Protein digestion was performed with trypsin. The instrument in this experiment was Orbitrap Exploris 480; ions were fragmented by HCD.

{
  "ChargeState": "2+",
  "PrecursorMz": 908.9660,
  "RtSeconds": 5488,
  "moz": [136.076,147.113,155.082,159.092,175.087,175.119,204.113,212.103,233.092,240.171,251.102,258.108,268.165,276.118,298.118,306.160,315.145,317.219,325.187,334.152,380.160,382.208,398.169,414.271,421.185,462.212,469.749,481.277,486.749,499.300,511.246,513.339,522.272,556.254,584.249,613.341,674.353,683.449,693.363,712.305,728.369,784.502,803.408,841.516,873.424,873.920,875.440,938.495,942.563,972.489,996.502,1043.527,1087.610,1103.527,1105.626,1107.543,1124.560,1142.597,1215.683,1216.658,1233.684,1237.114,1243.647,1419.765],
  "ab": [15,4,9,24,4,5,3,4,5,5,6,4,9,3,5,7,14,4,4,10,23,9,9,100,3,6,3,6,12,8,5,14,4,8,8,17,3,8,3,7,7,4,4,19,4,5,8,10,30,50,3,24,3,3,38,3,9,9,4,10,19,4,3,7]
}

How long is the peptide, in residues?
Number of residues: 16.

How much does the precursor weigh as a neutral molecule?
1815.917 Da [(m/z − 1.00728) × 2].

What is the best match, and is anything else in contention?
YSFWQYTGTGIVPGIK
Posterior probability: 99%
Could also be: none

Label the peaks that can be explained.
mz,ion
136.076,Y immonium
147.113,y1
155.082,PG internal
159.092,W immonium
233.092,b2-H2O
251.102,b2
268.165,PGI internal
315.145,WQ internal
317.219,y3
380.160,b3-H2O
398.169,b3
414.271,y4
421.185,SFW internal
462.212,FWQ internal
513.339,y5
556.254,a4
584.249,b4
683.449,y7
712.305,b5
841.516,y9
942.563,y10
1087.610,y11-H2O
1105.626,y11
1215.683,y12-H2O
1216.658,y12-NH3
1233.684,y12
1419.765,y13

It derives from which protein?
Glycoside hydrolase, family 25 (Pden_2185, A1B433), residues 221 to 236.

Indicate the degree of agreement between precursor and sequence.
Using the theoretical m/z of 908.9671, one obtains an error of -1.2 ppm.